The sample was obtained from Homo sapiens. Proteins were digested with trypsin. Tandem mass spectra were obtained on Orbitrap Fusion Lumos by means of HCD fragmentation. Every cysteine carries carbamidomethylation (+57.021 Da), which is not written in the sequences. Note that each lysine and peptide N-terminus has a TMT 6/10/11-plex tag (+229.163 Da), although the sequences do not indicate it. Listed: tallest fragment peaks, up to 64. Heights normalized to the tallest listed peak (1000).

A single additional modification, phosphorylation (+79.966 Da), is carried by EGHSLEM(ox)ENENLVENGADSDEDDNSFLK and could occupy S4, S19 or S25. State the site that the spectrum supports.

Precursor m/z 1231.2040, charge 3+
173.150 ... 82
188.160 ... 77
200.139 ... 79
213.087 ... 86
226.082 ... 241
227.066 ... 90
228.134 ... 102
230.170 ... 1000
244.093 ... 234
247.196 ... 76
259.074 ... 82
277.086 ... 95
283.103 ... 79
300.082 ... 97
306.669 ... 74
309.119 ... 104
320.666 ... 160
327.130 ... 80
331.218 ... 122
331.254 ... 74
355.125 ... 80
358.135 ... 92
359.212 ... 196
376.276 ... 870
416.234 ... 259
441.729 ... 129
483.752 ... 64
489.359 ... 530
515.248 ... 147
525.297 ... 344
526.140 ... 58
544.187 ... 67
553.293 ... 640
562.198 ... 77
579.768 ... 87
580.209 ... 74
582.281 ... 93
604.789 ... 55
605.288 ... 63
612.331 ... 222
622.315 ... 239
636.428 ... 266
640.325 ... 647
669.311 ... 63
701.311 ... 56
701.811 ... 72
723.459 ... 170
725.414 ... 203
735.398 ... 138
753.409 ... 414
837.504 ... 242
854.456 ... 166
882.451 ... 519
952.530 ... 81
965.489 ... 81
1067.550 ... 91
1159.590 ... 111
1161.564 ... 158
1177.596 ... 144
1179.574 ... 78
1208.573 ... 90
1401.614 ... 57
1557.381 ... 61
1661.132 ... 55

Localization to S19 is in line with y4 at 723.459, y5 at 837.504 and y7 at 1067.550; localization to S25 is not. The evidence from b4 at 640.325, b5 at 753.409 and b6 at 882.451 fits S19 and not S4. The residue carrying it is S19: EGHSLEM(ox)ENENLVENGADS(ph)DEDDNSFLK.

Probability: 99%
Explained peaks:
m/z 200.139: int NL-CO
m/z 226.082: int EN-H2O
m/z 228.134: int NL
m/z 230.170: cleaved tag
m/z 244.093: int EN
m/z 259.074: int EM(ox)-H2O
m/z 277.086: int EM(ox)
m/z 320.666: b4²⁺
m/z 331.218: a1
m/z 358.135: int NEN
m/z 359.212: b1
m/z 376.276: y1
m/z 416.234: b2
m/z 441.729: b6²⁺
m/z 489.359: y2
m/z 515.248: b7²⁺
m/z 525.297: a3
m/z 553.293: b3
m/z 579.768: b8²⁺
m/z 612.331: a4
m/z 622.315: b4-H2O
m/z 636.428: y3
m/z 640.325: b4
m/z 701.311: b10²⁺
m/z 701.811: b10²⁺ isotope
m/z 723.459: y4
m/z 725.414: a5
m/z 735.398: b5-H2O
m/z 753.409: b5
m/z 837.504: y5
m/z 854.456: a6
m/z 882.451: b6
m/z 952.530: y6
m/z 965.489: b7-CH4SO
m/z 1067.550: y7
m/z 1179.574: y8-NH3
m/z 1208.573: b9-CH4SO
m/z 1401.614: b10